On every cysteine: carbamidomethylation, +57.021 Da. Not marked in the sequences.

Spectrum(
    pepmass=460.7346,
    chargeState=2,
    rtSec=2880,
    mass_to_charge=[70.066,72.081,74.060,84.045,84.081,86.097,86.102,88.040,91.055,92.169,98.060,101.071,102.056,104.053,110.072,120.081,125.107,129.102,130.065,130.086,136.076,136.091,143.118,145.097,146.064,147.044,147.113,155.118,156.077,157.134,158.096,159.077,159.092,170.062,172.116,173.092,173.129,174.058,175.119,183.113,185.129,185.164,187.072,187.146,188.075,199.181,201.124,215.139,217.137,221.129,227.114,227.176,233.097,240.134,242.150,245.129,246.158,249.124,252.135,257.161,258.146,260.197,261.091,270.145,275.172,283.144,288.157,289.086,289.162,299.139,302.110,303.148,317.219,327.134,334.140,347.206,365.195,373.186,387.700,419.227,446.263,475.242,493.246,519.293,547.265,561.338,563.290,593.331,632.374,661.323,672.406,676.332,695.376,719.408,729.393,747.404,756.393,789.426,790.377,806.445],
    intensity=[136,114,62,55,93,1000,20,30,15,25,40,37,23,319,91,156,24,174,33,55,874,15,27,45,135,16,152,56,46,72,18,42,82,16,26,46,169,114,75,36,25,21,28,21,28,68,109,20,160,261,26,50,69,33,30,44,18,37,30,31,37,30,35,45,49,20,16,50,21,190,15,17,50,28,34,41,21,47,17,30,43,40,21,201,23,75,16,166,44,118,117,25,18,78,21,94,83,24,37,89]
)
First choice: YYFEGIK selected as M+1 (90%) or [Acetyl]-MDATLTAR (10%)
Molecular formula: C46H62N8O12
Share of listed intensity explained: 41%
Bond coverage: 6 of 6
Observed mass: 919.455 Da (M+1 peak)
Residues whose order the peaks leave open: none
Annotation (first sequence):
imm E-H2O 84.045
imm K-NH3 84.081
imm L/I 86.097
imm E 102.056
imm F 120.081
y1-H2O 129.102
y1-NH3 130.086
imm Y 136.076
y1 147.113
y2 260.197
a2 299.139
y3 317.219
b2 327.134
internal FEG 334.140
y4 446.263
y5 593.331
y6 756.393
Looks chimeric with: LSSLPFQK, 2+, precursor 460.27. Ions: b2 201.124, y2 275.172, b3 288.157, y4 519.293, y5 632.374, y6 719.408, y7 806.445

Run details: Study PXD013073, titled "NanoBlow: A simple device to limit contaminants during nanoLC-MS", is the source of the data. This sample is of Mus musculus origin. The sample: material: brain tryptic digest; dose: 100 ng peptide injected. Protein digestion was performed with trypsin. The measurements used Q Exactive as the mass spectrometer and HCD for fragmentation.